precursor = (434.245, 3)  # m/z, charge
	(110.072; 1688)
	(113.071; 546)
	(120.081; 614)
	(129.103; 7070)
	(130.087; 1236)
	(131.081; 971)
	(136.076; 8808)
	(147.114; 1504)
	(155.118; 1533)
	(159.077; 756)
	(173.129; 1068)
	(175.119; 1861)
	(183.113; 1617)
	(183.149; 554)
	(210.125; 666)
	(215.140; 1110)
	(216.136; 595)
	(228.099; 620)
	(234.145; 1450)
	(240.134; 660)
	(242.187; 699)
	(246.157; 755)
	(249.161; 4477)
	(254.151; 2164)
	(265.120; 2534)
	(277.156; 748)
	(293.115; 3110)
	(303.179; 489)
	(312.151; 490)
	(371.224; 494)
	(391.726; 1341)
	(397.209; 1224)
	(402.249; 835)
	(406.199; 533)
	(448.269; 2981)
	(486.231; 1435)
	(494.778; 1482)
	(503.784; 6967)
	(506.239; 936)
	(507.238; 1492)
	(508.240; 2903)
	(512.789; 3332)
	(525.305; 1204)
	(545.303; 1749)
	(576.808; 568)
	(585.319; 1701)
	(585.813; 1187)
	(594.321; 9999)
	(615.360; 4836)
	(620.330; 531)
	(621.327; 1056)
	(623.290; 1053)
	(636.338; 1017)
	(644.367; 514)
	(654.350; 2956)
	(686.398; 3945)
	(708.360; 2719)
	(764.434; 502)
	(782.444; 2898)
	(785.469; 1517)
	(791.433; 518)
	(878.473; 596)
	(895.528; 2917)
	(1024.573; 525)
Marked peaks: 147.114 [y1 +K] | 234.145 [y2 +S] | 397.209 [y3 +Y] | 525.305 [y4 +K] | 654.350 [y5 +E] | 782.444 [y6 +K] | 391.726 [y6^2+] | 895.528 [y7 +L] | 448.269 [y7^2+] | 1024.573 [y8 +E] | 512.789 [y8^2+] | 594.321 [y9^2+ +Y] | 277.156 [b2 +LY] | 406.199 [b3 +E] | 129.103 [y1-H2O] | 130.087 [y1-NH3] | 216.136 [y2-H2O] | 254.151 [y4-H2O^2+] | 636.338 [y5-H2O] | 764.434 [y6-H2O] | 503.784 [y8-H2O^2+] | 585.319 [y9-H2O^2+] | 585.813 [y9-NH3^2+] | 249.161 [a2] | 242.187 [int. LK] | 265.120 [int. YE-CO] | 293.115 [int. YE] | 508.240 [int. EKYS] | 136.076 [immonium Y]
Candidates, best first:
  LYELKEKYSK, high
Molecular formula: C61H97N13O18 | Bonds covered: 9 of 9 | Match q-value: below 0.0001 | Protein match: TRAP-type C4-dicarboxylate transport system, substrate-binding protein (SAMN02745219_00230, A0A1M6APT6) | Residues the ladder does not order: none

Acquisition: The material is from Desulfofundulus sp. TPOSR. Recorded for this sample: strain: TPOSR (DSM 110707); genome: GCF_011393055.1; material: cells; treatment: lactate (20 mM) as electron donor; time: mid-exponential phase. Proteins were subjected to digestion with trypsin. Run on Orbitrap Exploris 480, fragmented with HCD.